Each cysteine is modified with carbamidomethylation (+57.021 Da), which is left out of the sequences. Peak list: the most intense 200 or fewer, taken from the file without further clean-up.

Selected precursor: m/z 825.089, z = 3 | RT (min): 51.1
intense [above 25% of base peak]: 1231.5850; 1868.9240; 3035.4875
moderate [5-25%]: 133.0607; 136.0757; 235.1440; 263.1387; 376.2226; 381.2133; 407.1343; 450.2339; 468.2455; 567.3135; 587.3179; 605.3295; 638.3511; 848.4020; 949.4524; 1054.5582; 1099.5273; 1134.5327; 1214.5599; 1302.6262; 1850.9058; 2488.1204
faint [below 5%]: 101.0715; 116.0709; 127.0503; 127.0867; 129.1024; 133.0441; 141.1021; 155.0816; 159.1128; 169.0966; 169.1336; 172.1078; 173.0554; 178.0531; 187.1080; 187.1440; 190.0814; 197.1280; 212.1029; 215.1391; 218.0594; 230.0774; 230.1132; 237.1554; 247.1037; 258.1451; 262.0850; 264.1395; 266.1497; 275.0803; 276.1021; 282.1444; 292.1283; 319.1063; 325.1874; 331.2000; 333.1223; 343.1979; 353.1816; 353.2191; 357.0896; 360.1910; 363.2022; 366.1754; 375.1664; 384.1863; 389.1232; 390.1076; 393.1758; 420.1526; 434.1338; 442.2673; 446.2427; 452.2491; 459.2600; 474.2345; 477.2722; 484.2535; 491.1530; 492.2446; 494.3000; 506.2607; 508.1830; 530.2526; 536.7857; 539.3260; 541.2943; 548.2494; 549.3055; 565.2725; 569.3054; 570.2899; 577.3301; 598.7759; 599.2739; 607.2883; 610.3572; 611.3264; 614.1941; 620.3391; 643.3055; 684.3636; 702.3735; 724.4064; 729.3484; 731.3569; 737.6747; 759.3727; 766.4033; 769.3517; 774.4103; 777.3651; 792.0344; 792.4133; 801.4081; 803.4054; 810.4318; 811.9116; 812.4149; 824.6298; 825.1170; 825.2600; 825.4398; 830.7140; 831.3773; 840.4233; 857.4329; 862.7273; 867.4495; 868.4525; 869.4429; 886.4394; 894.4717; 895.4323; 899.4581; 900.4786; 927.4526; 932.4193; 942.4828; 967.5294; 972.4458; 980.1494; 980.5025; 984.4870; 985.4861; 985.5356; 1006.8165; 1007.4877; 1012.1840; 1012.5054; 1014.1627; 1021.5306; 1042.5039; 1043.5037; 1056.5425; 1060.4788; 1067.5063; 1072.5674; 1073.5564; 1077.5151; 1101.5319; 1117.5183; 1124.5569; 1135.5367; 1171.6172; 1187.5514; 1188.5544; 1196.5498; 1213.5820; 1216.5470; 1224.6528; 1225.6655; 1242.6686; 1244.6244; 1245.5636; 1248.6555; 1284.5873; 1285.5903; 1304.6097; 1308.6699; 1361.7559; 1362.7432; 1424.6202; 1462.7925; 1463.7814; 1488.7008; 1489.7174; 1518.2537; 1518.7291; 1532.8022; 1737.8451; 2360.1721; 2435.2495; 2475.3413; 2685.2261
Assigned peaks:
mz,ion
133.0607,y1+ +N
190.0814,y2+ +G
247.1037,y3+ +G
407.1343,y4+ +C
508.1830,y5+ +T
777.3651,y7+ +RI
848.4020,y8+ +A
949.4524,y9+ +T
1077.5151,y10+ +Q
1134.5327,y11+ +G
1231.5850,y12+ +P
1302.6262,y13+ +A
886.4394,y18++
1868.9240,y19+ +P
263.1387,b2+ +YV
376.2226,b3+ +L
477.2722,b4+ +T
605.3295,b5+ +Q
702.3735,b6+ +P
985.5356,b9+ +PSV
1072.5674,b10+ +S
1242.6686,b12+ +VA
173.0554,y2-NH3+
230.0774,y3-NH3+
389.1232,y4-H2O+
390.1076,y4-NH3+
491.1530,y5-NH3+
831.3773,y8-NH3+
932.4193,y9-NH3+
1060.4788,y10-NH3+
530.2526,y10-H2O++
1117.5183,y11-NH3+
1213.5820,y12-H2O+
1214.5599,y12-NH3+
607.2883,y12-H2O++
1285.5903,y13-NH3+
643.3055,y13-NH3++
1850.9058,y19-H2O+
459.2600,b4-H2O+
587.3179,b5-H2O+
684.3636,b6-H2O+
869.4429,b8-NH3+
967.5294,b9-H2O+
1054.5582,b10-H2O+
1224.6528,b12-H2O+
235.1440,a2+
577.3301,a5+
127.0867,internal-PG-CO
141.1021,internal-AP-CO
155.0816,internal-PG
159.1128,internal-SV-CO
169.0966,internal-AP
187.1080,internal-SV
187.1440,internal-LT-CO
197.1280,internal-LT-H2O
212.1029,internal-TQ-H2O
215.1391,internal-LT
218.0594,internal-CG
230.1132,internal-TQ
258.1451,internal-SVA
262.0850,internal-TC
275.0803,internal-CGG
282.1444,internal-PPS
319.1063,internal-TCG
325.1874,internal-VAPG
343.1979,internal-LTQ
375.1664,internal-ITC
381.2133,internal-PPSV
384.1863,internal-PGQT
442.2673,internal-VLTQ
468.2455,internal-PPSVS
541.2943,internal-PSVSVA
567.3135,internal-PPSVSV
611.3264,internal-PGQTAR
101.0715,imm Q
133.0441,imm C(cam)
136.0757,imm Y
264.1395,b2+ M+1
1135.5367,y11+ M+1
1225.6655,b12-H2O+ M+1
Suggested sequence: YVLTQPPSVSVAPGQTARITCGGN
Conf.: firm
Mods: only the fixed ones
Chemical formula: C106H173N31O35S
Matched intensity: 67%
Cleavages seen: 19 of 23
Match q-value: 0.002
Protein: Immunoglobulin lambda variable 3-21 (IGLV3-21, P80748)
Location: 21-44
Protein's organism: Homo sapiens
Neutral mass: 2472.245 Da

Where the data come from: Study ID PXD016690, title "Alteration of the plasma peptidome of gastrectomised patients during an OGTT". organism=Homo sapiens. Experimental condition: material: blood plasma; extract: acetonitrile precipitation and HLB solid-phase extraction (peptides). Prep note: protease digestion skipped. Acquisition instrument: Q Exactive.